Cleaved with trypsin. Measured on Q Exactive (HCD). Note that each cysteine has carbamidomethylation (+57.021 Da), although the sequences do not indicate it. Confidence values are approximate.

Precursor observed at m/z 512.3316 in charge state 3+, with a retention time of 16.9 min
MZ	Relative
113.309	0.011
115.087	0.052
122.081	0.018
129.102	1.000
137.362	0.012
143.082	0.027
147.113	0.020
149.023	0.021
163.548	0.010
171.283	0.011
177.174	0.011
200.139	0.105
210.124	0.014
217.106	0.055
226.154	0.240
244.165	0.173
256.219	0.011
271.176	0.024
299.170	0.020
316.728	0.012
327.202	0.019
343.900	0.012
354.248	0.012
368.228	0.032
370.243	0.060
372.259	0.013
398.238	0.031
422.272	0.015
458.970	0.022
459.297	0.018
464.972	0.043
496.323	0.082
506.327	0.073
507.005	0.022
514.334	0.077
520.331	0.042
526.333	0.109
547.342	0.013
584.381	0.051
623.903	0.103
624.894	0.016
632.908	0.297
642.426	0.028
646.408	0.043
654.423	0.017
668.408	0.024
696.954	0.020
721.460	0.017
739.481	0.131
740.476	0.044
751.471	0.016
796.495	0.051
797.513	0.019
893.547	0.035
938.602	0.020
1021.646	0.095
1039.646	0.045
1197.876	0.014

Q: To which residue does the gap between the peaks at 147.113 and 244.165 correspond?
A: gap=97.052; residue=proline (P); residue mass=97.053

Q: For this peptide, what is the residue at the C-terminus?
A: K, that is, lysine.

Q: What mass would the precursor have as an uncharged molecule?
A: 1533.973 Da. Working: subtract the proton mass 1.00728 from the m/z, then multiply by 3.

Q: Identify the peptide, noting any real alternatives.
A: {"AAKPKTAKPKAAKPK": 0.99}

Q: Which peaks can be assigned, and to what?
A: a_2 115.087; y_1-H2O 129.102; b_2 143.082; y_1 147.113; int. AK 200.139; y_2-H2O 226.154; y_2 244.165; b_3 271.176; int. PKT 327.202; y_3-H2O 354.248; b_4 368.228; y_7^2+ 370.243; y_3 372.259; int. PKTA 398.238; y_12^3+ 422.272; y_13^3+ 464.972; b_5 496.323; prec-H2O^3+ 506.327; y_5 514.334; y_10^2+ 520.331; int. PKTAK 526.333; y_11^2+ 584.381; y_12-H2O^2+ 623.903; y_12^2+ 632.908; y_6 642.426; b_13^2+ 646.408; b_7 668.408; y_13^2+ 696.954; y_7 739.481; b_8 796.495; b_9 893.547; y_9 938.602; b_10 1021.646; y_10 1039.646